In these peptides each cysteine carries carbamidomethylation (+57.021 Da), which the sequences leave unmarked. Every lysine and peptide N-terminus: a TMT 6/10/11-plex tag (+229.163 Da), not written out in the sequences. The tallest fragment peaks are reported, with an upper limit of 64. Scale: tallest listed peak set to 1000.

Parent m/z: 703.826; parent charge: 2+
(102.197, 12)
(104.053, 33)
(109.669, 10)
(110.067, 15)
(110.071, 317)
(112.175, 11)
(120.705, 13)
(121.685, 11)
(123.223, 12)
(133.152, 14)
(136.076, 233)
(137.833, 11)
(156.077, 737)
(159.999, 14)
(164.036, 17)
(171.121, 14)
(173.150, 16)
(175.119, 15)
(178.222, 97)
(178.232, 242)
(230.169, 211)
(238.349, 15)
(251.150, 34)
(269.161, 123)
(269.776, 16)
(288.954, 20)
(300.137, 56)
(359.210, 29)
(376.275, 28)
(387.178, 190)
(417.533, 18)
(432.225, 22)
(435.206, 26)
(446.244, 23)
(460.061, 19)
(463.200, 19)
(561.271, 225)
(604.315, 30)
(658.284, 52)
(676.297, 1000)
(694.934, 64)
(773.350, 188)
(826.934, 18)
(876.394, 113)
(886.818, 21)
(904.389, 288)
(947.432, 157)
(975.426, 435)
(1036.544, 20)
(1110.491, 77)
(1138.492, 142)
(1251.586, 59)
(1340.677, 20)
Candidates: {"ESDDPMAYIH": "high, 99%"}
PTMs: only the fixed ones; Intensity explained: 82%; Backbone bonds with an ion: 9 of 9; Protein's organism: Rattus norvegicus; Residues whose order the peaks leave open: none
Fragment annotation:
156.077 y1
269.161 y2
432.225 y3
359.210 b1
446.244 b2
561.271 b3
676.297 b4
773.350 b5
904.389 b6
975.426 b7
1138.492 b8
1251.586 b9
251.150 y2-H2O
658.284 b4-H2O
876.394 a6
947.432 a7
1110.491 a8
300.137 internal PMA
463.200 internal PMAY
104.053 M immonium
110.071 H immonium
136.076 Y immonium
230.169 whole tag

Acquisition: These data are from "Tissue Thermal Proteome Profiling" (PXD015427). Sample from Rattus norvegicus. Protein cleavage by trypsin. The mass spectrometer used was Q Exactive, with HCD as the fragmentation method.